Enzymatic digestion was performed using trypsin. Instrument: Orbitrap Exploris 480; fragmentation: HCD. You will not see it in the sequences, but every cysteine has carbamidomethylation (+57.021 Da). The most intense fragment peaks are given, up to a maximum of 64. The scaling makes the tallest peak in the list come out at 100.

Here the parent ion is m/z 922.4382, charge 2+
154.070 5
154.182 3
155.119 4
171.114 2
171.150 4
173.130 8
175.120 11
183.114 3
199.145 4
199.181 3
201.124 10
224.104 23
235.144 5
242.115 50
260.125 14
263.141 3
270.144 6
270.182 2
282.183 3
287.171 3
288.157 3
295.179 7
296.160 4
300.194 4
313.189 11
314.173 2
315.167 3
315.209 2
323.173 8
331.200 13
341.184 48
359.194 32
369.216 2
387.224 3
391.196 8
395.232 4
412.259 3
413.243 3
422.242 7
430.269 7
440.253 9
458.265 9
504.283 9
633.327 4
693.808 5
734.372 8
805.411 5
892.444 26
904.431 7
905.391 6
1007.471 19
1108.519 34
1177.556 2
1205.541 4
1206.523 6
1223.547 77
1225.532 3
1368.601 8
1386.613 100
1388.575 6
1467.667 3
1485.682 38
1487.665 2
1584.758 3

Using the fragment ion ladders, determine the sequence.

The precursor has m/z 922.4382 and charge 2+, which gives a neutral mass of 1842.862 Da.

We read the y series from the C-terminus, starting from water plus a proton (19.018):
y1 175.120: +156.102 = R
y3 391.196: +216.076 = a gap (could be D + T, or E + S, in either order)
y4 504.283: +113.087 = L/I
y5 633.327: +129.044 = E
y6 734.372: +101.045 = T
y7 805.411: +71.039 = A
y8 892.444: +87.033 = S
y9 1007.471: +115.027 = D
y10 1108.519: +101.048 = T
y11 1223.547: +115.028 = a gap consistent with D
y12 1386.613: +163.066 = Y
y13 1485.682: +99.069 = V
y14 1584.758: +99.076 = V
From the last y ion to the whole peptide (MH+): 259.11 = a gap (could be C(+57.02) + V, or M + Q, in either order)

b ions read from the N-terminal end; the starting point is a proton (1.007):
b ion 260.125: +259.118 = a gap (could be C(+57.02) + V, or K + M, or M + Q, in either order)
b ion 359.194: +99.069 = V
b ion 458.265: +99.071 = V

From these steps alone: [259.118 Da]VVY[115.028 Da]TDSATEL[216.076 Da]R. Mass does not tell L from I, so L stands for either.

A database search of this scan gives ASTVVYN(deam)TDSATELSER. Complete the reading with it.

Gap 259.118 -> AST (259.117)
Gap 115.028 -> N(deam) (115.027)
Gap 216.076 -> SE (216.075)
The whole peptide comes to 1842.848 Da, against 1842.862 measured.

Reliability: 99%
Assignments:
1386.61  y12
1223.55  y11
242.12  b3-H2O
341.18  b4-H2O
1485.68  y13
1108.52  y10
359.19  b4
892.44  y8
1007.47  y9
260.13  b3
331.20  a4
175.12  y1
201.12  internal-TV
440.25  b5-H2O
504.28  y4
458.27  b5
1368.60  y12-H2O
734.37  y6
173.13  internal-TV-CO
391.20  y3
430.27  a5
1206.52  y11-NH3
270.14  internal-STV-H2O
235.14  internal-VY-CO
693.81  y12++
805.41  y7
199.15  internal-VV
171.15  internal-VV-CO
1205.54  y11-H2O
300.19  internal-TVV
633.33  y5
387.22  internal-STVV
1584.76  y14
288.16  internal-STV
1467.67  y13-H2O
183.11  internal-TV-H2O
282.18  internal-TVV-H2O
263.14  internal-VY